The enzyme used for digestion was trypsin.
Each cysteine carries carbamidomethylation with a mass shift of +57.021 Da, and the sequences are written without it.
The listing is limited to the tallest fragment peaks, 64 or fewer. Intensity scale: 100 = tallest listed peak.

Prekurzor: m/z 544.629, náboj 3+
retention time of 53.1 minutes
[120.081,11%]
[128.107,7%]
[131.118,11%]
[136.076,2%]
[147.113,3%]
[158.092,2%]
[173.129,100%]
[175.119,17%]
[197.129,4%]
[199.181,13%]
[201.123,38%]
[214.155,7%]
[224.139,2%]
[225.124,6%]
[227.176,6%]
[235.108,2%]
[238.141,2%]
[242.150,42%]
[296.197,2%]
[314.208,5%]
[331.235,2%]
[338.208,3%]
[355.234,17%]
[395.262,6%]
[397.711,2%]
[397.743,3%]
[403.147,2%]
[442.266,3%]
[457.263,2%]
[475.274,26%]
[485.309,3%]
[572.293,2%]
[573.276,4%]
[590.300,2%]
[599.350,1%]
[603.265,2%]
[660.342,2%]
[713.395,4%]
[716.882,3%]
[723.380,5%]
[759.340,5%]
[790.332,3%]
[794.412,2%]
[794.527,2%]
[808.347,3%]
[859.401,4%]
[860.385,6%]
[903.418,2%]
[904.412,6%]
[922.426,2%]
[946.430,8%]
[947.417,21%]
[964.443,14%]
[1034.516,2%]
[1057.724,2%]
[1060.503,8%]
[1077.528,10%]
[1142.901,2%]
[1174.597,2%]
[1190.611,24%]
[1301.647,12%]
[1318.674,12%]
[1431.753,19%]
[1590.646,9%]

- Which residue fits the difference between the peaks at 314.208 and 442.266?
  Peak-to-peak difference 128.058; matches glutamine (Q), residue mass 128.059.

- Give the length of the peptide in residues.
  Its length is 15 residues.

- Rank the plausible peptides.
  SILQLISTGEDGSRR
Posterior probability: 0.99

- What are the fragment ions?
  158.092 y1-NH3, 173.129 a2, 175.119 y1, 199.181 IL-CO internal, 201.123 b2, 214.155 LQ-CO internal, 227.176 IL internal, 238.141 y4 2+, 242.150 LQ internal, 296.197 b3-H2O, 314.208 b3, 355.234 ILQ internal, 403.147 TGED internal, 442.266 b4, 457.263 y4-H2O, 475.274 y4, 572.293 y5-H2O, 573.276 y5-NH3, 590.300 y5, 759.340 y7-NH3, 859.401 y8-H2O, 860.385 y8-NH3, 946.430 y9-H2O, 947.417 y9-NH3, 964.443 y9, 1060.503 y10-NH3, 1077.528 y10, 1190.611 y11, 1301.647 b13, 1318.674 y12, 1431.753 y13

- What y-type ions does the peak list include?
  y1, y4, y5, y9, y10, y11, y12 and y13.

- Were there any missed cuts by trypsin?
  The number of missed sites is 1: after R14.

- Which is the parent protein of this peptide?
  alanine transaminase (A0A3Q0KLR5), residues 144 to 158; the same sequence is also encoded elsewhere (other genes: 1).

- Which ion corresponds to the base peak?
  The peak at m/z 173.129 is the ion a2, which here means the first 2 residues (SI), charge 1+, minus CO.